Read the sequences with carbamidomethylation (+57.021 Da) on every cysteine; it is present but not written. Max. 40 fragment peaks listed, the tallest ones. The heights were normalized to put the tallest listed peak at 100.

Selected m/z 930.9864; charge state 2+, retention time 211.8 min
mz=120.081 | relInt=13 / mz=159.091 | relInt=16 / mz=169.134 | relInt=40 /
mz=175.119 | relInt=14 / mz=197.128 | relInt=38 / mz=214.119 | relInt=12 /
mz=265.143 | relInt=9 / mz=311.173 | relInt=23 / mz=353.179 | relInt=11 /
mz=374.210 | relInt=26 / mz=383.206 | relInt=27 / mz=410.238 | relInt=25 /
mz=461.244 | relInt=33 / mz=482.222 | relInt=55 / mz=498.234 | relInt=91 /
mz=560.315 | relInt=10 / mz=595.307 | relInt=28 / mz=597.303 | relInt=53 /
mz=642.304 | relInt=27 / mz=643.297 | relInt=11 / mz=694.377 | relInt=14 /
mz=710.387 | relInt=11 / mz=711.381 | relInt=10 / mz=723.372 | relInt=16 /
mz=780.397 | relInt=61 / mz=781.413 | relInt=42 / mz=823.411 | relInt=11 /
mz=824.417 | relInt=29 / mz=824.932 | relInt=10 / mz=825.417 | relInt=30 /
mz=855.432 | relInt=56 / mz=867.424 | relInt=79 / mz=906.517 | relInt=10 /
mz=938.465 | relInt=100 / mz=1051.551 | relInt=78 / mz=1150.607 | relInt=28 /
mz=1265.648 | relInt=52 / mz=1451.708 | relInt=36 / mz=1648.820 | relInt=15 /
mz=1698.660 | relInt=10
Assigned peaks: y1 +R (175.119), y4 +GAA (374.210), y5 +S (461.244), y6 +V (560.315), y7 +Y (723.372), y8 +G (780.397), y9 +S (867.424), y10 +A (938.465), y11 +L (1051.551), y12 +V (1150.607), y13 +D (1265.648), y14 +W (1451.708), y16++ +PV (824.417), b2 +(carb)-AV (214.119), b3 +P (311.173), b4 +V (410.238), internal VP-CO (169.134), internal VP (197.128), internal PVW (383.206), internal PVWD (498.234), internal PVWDV (597.303), internal PVWDVL (710.387), imm. W (159.091)
Top hit: (carb)-AVPVWDVLASGYVSGAAR [secure, 99%]
Molecular formula: C84H129N23O25; Error: +2.8 ppm; Matched intensity: 71%; Protein match: Epiplakin (EPPK1, P58107); Position in protein: 4670-4687; Protein's organism: Homo sapiens; Order taken from the database: A1-V2, G15-A17

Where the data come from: Source organism: Homo sapiens. Experimental condition: material: breast tumour tissue (FFPE) spiked with super-SILAC mix. The protease here was trypsin. MS/MS fragmentation: HCD.